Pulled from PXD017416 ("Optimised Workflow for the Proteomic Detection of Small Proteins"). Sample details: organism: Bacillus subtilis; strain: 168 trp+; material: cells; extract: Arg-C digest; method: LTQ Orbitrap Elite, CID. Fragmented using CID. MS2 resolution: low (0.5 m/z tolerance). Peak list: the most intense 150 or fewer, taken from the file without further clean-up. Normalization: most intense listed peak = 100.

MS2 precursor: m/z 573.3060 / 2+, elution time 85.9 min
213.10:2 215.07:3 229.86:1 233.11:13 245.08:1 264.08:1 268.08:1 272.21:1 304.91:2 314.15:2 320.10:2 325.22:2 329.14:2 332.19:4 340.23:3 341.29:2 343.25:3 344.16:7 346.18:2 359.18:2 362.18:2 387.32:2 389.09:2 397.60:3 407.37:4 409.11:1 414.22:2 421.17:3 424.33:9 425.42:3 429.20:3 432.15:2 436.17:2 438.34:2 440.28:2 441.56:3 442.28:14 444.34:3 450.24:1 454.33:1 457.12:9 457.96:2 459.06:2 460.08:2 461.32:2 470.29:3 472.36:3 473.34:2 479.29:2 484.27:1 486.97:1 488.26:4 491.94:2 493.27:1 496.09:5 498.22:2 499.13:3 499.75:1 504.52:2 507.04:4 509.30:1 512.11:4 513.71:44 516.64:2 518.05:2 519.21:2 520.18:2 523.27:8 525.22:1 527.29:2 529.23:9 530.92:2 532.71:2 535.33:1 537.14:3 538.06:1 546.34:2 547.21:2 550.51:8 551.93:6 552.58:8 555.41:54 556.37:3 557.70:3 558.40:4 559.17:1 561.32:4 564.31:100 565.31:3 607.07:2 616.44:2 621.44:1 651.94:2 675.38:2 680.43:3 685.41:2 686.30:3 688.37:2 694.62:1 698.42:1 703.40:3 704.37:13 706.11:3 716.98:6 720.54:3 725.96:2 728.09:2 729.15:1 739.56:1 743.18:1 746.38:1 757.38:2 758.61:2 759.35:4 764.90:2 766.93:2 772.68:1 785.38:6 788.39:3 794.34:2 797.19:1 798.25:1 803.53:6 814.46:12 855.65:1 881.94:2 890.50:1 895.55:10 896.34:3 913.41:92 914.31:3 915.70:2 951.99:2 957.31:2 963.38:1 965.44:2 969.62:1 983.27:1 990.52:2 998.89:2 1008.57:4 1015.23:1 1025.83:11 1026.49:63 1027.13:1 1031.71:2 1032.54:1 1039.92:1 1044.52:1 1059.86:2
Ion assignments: 233.11 (y2 +IT), 332.19 (y3 +V), 461.32 (y4 +E), 704.37 (y6 +QD), 343.25 (b4), 442.28 (b5 +V), 685.41 (b7 +QD), 814.46 (b8 +E), 913.41 (b9 +V), 1026.49 (b10 +I), 314.15 (y3-18), 686.30 (y6-18), 785.38 (y7-18), 325.22 (b4-18), 424.33 (b5-18), 895.55 (b9-18), 1008.57 (b10-18), 414.22 (a5), 564.31 (p-18(2+)), 425.42 (b5-18 M+1), 914.31 (b9 M+1)
Assignment: LGTAVQDEVIT, probability 99%
Theoretical neutral mass: 1144.5976 Da; Intensity explained: 47%; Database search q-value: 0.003